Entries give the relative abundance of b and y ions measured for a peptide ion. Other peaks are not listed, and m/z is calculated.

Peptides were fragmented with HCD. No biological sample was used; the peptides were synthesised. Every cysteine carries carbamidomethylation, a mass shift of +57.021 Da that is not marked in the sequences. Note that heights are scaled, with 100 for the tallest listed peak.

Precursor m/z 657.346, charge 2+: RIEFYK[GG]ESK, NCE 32
147.113/44 y1+; 234.145/91 y2+; 363.187/26 y3+; 399.235/28 b3+; 546.303/18 b4+
605.325/19 y4+; 709.367/82 b5+; 915.457/14 y6+; 951.505/48 b6+; 1044.500/22 y7+
1080.547/100 b7+; 1167.579/38 b8+

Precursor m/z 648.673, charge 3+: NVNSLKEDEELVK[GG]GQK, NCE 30
147.113/12 y1+; 214.119/31 b2+; 275.171/2 y2+; 328.162/4 b3+; 332.193/25 y3+
337.203/5 y5++; 393.745/6 y6++; 415.194/4 b4+; 458.267/2 y7++; 515.246/2 b9++
528.278/3 b5+; 574.331/44 y4+; 579.767/5 b10++; 636.309/3 b11++; 656.373/4 b6+
673.399/35 y5+; 708.870/9 y11++; 765.412/9 y12++; 785.415/2 b7+; 786.483/17 y6+
808.928/22 y13++; 865.950/100 y14++; 900.442/4 b8+; 1029.485/4 b9+; 1044.568/4 y8+
1158.527/12 b10+; 1271.611/5 b11+; 1288.638/7 y10+; 1370.680/2 b12+; 1416.733/2 y11+

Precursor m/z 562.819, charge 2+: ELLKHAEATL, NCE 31
132.102/43 y1+; 233.150/100 y2+; 243.134/49 b2+; 304.187/7 y3+; 411.229/28 b7++
441.756/11 y8++; 446.748/36 b8++; 497.272/46 b9++; 498.298/12 y9++; 641.325/18 y6+
692.409/24 b6+; 769.420/30 y7+; 821.452/28 b7+; 882.504/36 y8+; 892.489/53 b8+
993.536/15 b9+; 995.588/5 y9+

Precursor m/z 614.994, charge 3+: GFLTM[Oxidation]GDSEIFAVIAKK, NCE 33
147.113/15 y1+; 205.097/65 b2+; 275.208/26 y2+; 279.702/2 y5++; 315.221/4 y6++
318.181/28 b3+; 346.245/48 y3+; 388.755/16 y7++; 419.229/10 b4+; 445.297/7 y8++
459.329/62 y4+; 553.334/7 y10++; 558.397/46 y5+; 610.848/3 y11++; 629.434/73 y6+
639.359/25 y12++; 712.876/52 y13++; 763.400/76 y14++; 776.503/100 y7+; 819.942/16 y15++
889.587/35 y8+; 954.387/7 b9+; 1018.630/10 y9+; 1067.471/8 b10+; 1105.662/20 y10+
1220.688/8 y11+; 1277.710/38 y12+; 1424.745/1 y13+